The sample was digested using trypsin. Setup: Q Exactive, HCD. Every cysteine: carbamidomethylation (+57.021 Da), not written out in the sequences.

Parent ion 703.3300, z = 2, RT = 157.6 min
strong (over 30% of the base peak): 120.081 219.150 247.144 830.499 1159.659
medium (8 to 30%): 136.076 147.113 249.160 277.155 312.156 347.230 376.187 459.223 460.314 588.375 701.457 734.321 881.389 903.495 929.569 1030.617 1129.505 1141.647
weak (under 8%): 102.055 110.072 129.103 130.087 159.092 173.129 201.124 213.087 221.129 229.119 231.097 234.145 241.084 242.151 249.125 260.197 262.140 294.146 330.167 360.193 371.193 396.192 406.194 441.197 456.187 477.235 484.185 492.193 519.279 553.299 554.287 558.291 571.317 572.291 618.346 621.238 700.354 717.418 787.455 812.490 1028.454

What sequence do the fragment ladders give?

Precursor (2+) at m/z 703.3300: neutral mass 1404.645 Da.

y series, C-terminal residue first, counted from water plus a proton (19.018):
y1 147.113: +128.095 = K
y2 262.140: +115.027 = D
y4 492.193: +230.053 = possibly D + D
y5 621.238: +129.045 = E
y6 734.321: +113.083 = L/I
y7 881.389: +147.068 = F
y8 1028.454: +147.065 = F
y9 1129.505: +101.051 = T
Intact peptide (MH+) less the final y ion: 276.15 = a gap that fits L/I + Y (order open)

Partial sequence: [276.15 Da]TFFLE[230.053 Da]DK. L is written for L/I.

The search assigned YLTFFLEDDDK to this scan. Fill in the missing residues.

276.15 = YL (calculated 276.147)
230.053 = DD (calculated 230.054)
Whole peptide: calculated 1404.645 Da, measured 1404.645.

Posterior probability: 99%
Matched peaks: 147.113: y1; 262.140: y2; 492.193: y4; 621.238: y5; 734.321: y6; 881.389: y7; 441.197: y7^2+; 1028.454: y8; 1129.505: y9; 277.155: b2; 129.103: y1-18; 130.087: y1-17; 360.193: b3-18; 249.160: a2; 396.192: int TFF; 102.055: E immonium; 120.081: F immonium; 136.076: Y immonium